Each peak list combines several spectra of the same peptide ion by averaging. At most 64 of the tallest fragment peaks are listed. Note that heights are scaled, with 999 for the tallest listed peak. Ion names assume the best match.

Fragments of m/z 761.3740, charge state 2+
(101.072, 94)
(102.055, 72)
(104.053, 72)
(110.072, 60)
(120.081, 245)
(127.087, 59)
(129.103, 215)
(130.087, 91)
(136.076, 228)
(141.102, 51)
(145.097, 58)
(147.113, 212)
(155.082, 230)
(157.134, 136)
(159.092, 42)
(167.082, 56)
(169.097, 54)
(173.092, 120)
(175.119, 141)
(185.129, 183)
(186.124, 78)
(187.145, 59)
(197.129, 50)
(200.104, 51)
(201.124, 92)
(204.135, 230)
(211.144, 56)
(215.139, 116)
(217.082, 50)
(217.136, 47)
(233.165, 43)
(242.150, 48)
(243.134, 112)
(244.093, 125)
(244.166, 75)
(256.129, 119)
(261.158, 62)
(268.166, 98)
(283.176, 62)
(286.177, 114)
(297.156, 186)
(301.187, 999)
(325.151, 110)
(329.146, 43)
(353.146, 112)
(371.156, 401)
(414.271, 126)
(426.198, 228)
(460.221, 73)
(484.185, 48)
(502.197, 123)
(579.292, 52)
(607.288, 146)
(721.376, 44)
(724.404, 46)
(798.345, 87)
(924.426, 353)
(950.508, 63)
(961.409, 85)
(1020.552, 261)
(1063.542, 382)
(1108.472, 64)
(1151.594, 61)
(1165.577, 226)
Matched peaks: 147.113 y1, 204.135 y2, 301.187 y3, 414.271 y4, 724.404 y6, 1020.552 y9, 1151.594 y10, 155.082 b2, 256.129 b3, 371.156 b4, 502.197 b5, 798.345 b8, 961.409 b9, 1108.472 b10, 129.103 y1-H2O, 130.087 y1-NH3, 186.124 y2-H2O, 283.176 y3-H2O, 353.146 b4-H2O, 484.185 b5-H2O, 127.087 a2, 141.102 PA-CO internal, 169.097 PA internal, 200.104 AQ internal, 211.144 LP internal, 217.082 TD internal, 233.165 FL-CO internal, 261.158 FL internal, 268.166 LPG internal, 297.156 PAQ internal, 460.221 PAQY internal, 607.288 PAQYF internal, 101.072 imm(Q), 104.053 imm(M), 120.081 imm(F), 136.076 imm(Y)
Interpretation: PGTDMPAQYFLPGK, probability 99%
PTMs: none | Calculated mass: 1520.7334 Da | Organism: Escherichia coli

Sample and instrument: The sample originates from Escherichia coli. Frag. method: HCD.